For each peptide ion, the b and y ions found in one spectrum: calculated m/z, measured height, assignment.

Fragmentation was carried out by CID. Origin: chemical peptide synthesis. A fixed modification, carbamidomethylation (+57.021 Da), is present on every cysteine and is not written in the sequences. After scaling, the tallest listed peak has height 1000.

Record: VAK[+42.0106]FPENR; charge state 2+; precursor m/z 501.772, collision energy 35
[171.113,50] [b2],[289.162,80] [y2],[341.218,820] [b3],[414.716,30] [b7++]
[416.719,880] [y6++],[418.204,40] [y3],[452.238,200] [y7++],[488.287,380] [b4]
[515.257,920] [y4],[585.340,10] [b5],[662.326,1000] [y5],[714.382,30] [b6]
[828.425,10] [b7],[832.431,160] [y6],[903.468,20] [y7]

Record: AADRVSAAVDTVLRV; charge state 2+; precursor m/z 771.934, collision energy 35
[414.210,78] [b4],[513.278,20] [b5],[529.267,39] [b11++],[587.388,882] [y5]
[600.310,20] [b6],[635.344,20] [b13++],[643.383,824] [y12++],[671.347,39] [b7]
[700.896,59] [y13++],[702.414,78] [y6],[713.394,216] [b14++],[736.415,20] [y14++]
[742.384,98] [b8],[801.483,59] [y7],[841.453,78] [b9],[872.520,98] [y8]
[943.557,78] [y9],[956.480,1000] [b10],[1030.589,216] [y10],[1057.527,59] [b11]
[1129.658,157] [y11],[1156.596,78] [b12],[1269.680,39] [b13]

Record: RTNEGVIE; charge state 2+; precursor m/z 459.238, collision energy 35
[148.060,330] [y1],[261.145,680] [y2],[329.169,40] [b6++],[372.199,50] [b3]
[385.711,450] [b7++],[417.234,20] [y4],[501.242,20] [b4],[558.263,20] [b5]
[657.331,960] [b6],[770.416,1000] [b7]

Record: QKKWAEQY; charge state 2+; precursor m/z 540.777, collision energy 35
[182.081,133] [y1],[257.161,27] [b2],[310.140,107] [y2],[385.256,27] [b3]
[386.211,27] [b6++],[439.182,27] [y3],[450.240,1000] [b7++],[476.748,67] [y7++]
[510.219,80] [y4],[642.372,27] [b5],[696.299,80] [y5],[771.415,93] [b6]
[824.394,173] [y6],[899.473,40] [b7]

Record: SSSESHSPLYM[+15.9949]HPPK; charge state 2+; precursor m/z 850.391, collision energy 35
[244.166,20] [y2],[341.218,600] [y3],[391.146,10] [b4],[478.277,80] [y4]
[543.276,20] [y9++],[611.805,110] [y10++],[615.237,250] [b6],[625.313,80] [y5]
[655.322,270] [y11++],[680.285,70] [b12++],[702.269,690] [b7],[719.843,100] [y12++]
[728.812,80] [b13++],[763.359,180] [y13++],[777.338,90] [b14++],[788.376,130] [y6]
[799.322,20] [b8],[806.875,50] [y14++],[901.460,40] [y7],[912.406,110] [b9]
[998.513,1000] [y8],[1075.469,120] [b10],[1085.545,610] [y9],[1222.505,260] [b11]
[1309.636,50] [y11],[1359.563,870] [b12],[1438.678,10] [y12],[1456.616,30] [b13]

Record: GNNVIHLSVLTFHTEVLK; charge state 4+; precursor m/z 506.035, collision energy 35
[172.072,30] [b2],[286.115,10] [b3],[363.711,20] [y6++],[385.183,70] [b4]
[437.245,20] [y7++],[462.938,30] [y12+++],[487.769,40] [y8++],[488.308,50] [y4]
[498.267,950] [b5],[544.311,90] [y9++],[546.319,1000] [y14+++],[579.342,180] [y15+++]
[593.845,60] [y10++],[617.356,730] [y16+++],[637.361,50] [y11++],[693.903,40] [y12++]
[762.433,10] [y13++],[818.975,10] [y14++]

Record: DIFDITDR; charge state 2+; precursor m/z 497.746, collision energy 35
[175.119,30] [y1],[229.118,250] [b2],[290.146,60] [y2],[376.187,150] [b3]
[383.690,150] [y6++],[391.194,260] [y3],[440.232,20] [y7++],[491.214,80] [b4]
[504.278,110] [y4],[604.298,170] [b5],[619.305,390] [y5],[705.345,50] [b6]
[766.373,1000] [y6]

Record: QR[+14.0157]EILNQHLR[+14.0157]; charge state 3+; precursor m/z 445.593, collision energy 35
[189.135,40] [y1],[214.616,10] [b3++],[220.142,30] [y3++],[271.158,10] [b4++]
[302.219,60] [y2],[327.700,10] [b5++],[341.193,30] [y5++],[384.722,20] [b6++]
[397.735,30] [y6++],[428.225,110] [b3],[439.278,1000] [y3],[517.281,30] [b8++]
[541.309,60] [b4],[567.336,50] [y4],[573.823,30] [b9++],[603.857,10] [y9++]
[654.393,50] [b5],[681.379,40] [y5],[768.436,20] [b6],[896.495,10] [b7]

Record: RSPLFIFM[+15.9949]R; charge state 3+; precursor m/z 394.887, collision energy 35
[171.100,10] [b3++],[175.119,20] [y1],[227.642,30] [b4++],[235.115,170] [y3++]
[244.140,10] [b2],[291.657,600] [y4++],[301.176,240] [b5++],[322.154,110] [y2]
[341.193,10] [b3],[357.719,890] [b6++],[365.191,330] [y5++],[431.253,140] [b7++]
[454.277,460] [b4],[469.223,1000] [y3],[470.260,250] [y7++],[504.770,40] [b8++]
[582.307,350] [y4],[601.346,760] [b5],[714.430,90] [b6],[729.375,60] [y5]